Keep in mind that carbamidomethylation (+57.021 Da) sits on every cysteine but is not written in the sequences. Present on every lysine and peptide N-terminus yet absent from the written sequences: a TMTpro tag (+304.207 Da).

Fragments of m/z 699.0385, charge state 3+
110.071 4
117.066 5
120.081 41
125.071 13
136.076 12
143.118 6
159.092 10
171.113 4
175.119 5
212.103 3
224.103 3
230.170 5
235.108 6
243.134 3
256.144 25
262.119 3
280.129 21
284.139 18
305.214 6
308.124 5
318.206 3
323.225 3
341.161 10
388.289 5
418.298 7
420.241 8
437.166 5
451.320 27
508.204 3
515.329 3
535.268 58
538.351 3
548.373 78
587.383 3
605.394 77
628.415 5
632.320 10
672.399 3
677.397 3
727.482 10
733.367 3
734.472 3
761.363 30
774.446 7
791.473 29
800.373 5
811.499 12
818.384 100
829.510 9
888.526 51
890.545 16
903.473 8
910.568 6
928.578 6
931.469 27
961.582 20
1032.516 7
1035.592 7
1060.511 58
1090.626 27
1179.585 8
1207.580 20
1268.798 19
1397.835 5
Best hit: DDPEGLEFPWGPK (99%)
Modified residues: only the fixed ones
Theoretical neutral mass: 2094.0919 Da
Cleavages seen: 12 of 12
Protein match: Nucleoredoxin (Nxn, A0A8I6A4C2)
Residues: 156-168
Order not shown by the fragments: none
Ion assignments: 818.384 is b5, 548.373 is y2, 605.394 is y3, 1060.511 is b7, 535.268 is b2, 888.526 is y5, 120.081 is imm(F), 761.363 is b4, 791.473 is y4, 451.320 is y1, 931.469 is b6, 256.144 is int(PW-CO), 1207.580 is b8, 284.139 is int(PW), 341.161 is int(PWG), 159.092 is imm(W), 632.320 is b3, 420.241 is b1, 903.473 is a6, 1179.585 is a8, 774.446 is y4-NH3, 1035.592 is y6, 1032.516 is a7, 305.214 is cleaved tag, 143.118 is int(GL-CO), 800.373 is b5-H2O, 171.113 is int(GL), 733.367 is a4, 243.134 is int(LE), 587.383 is y3-H2O

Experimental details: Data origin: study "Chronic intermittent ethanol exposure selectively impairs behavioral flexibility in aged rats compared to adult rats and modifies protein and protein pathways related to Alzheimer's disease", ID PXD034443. In terms of species, the sample is from Rattus norvegicus. Conditions of this sample: material: hippocampus; time: young adult (8 weeks old at start); tmt mix: ethanol gavage and water gavage rats; fraction: 21. Proteins were proteolysed with trypsin. Note that the instrument was Q Exactive HF.